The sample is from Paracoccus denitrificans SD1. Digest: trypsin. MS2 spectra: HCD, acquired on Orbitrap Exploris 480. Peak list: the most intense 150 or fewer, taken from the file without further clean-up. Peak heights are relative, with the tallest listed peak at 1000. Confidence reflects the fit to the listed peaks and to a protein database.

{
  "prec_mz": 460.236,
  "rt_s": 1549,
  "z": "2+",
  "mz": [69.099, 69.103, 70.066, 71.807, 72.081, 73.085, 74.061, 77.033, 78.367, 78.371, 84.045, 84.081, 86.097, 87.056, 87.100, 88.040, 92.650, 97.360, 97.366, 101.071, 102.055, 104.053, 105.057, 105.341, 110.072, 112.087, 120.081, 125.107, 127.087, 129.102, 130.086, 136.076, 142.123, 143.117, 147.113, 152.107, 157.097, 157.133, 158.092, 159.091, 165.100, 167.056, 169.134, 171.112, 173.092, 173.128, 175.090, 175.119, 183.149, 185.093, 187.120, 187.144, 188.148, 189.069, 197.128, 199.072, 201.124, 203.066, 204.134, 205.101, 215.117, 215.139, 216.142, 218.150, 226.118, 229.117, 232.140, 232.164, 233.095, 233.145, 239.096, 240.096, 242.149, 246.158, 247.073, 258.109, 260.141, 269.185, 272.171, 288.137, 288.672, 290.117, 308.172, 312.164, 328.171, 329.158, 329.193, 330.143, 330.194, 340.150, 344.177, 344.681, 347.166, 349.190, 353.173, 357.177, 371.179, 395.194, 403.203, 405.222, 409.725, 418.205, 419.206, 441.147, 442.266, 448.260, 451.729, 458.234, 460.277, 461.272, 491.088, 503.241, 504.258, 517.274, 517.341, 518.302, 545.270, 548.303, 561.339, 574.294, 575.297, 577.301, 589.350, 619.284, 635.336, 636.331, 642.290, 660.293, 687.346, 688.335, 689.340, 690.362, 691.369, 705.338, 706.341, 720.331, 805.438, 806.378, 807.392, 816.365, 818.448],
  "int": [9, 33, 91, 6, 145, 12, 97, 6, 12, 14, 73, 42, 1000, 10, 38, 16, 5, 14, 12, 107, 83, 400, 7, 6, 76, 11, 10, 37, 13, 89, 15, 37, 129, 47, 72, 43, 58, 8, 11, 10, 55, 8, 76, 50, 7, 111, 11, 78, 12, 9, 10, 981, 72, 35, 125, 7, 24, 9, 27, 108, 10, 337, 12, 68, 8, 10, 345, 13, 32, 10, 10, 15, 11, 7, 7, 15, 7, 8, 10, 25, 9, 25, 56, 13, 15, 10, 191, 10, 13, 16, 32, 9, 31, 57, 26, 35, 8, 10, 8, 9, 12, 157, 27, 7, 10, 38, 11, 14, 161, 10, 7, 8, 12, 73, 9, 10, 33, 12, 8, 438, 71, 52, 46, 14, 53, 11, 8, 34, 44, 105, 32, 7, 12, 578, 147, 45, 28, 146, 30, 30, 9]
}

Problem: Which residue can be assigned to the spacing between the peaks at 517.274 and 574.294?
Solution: The gap is 57.020, which matches glycine (G), residue mass 57.021.

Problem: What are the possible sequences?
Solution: LTMGVADGR, 99%

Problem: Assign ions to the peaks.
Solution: 72.081 V immonium, 73.085 V immonium isotope, 74.061 T immonium, 86.097 L/I immonium, 87.100 L/I immonium isotope, 88.040 D immonium, 104.053 M immonium, 105.057 M immonium isotope, 112.087 R-NH3 immonium, 129.102 internal GV-CO, 143.117 internal VA-CO, 157.097 internal GV, 158.092 y1-NH3, 171.112 internal VA, 175.119 y1, 187.144 a2, 188.148 a2 isotope, 189.069 internal MG, 197.128 b2-H2O, 205.101 internal TM-CO, 215.117 y2-NH3, 215.139 b2, 216.142 b2 isotope, 232.140 y2, 233.095 internal TM, 233.145 y2 isotope, 288.137 internal MGV, 290.117 internal TMG, 328.171 b3-H2O, 329.158 y3-H2O, 330.143 y3-NH3, 347.166 y3, 353.173 y7 2+, 403.203 b4, 418.205 y4, 419.206 y4 isotope, 451.729 parent-NH3 2+, 517.274 y5, 574.294 y6, 575.297 y6 isotope, 688.335 b7, 689.340 b7 isotope, 705.338 y7, 706.341 y7 isotope, 806.378 y8

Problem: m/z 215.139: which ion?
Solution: The peak at m/z 215.139 is assigned to b2, which represents the first 2 residues (LT), charge 1+.

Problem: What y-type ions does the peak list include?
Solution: y1, y2, y3, y4, y5, y6, y7 and y8.

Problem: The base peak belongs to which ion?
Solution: The signal at m/z 86.097 corresponds to L/I immonium, namely the immonium ion of leucine or isoleucine.

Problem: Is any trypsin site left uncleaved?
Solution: Zero missed sites.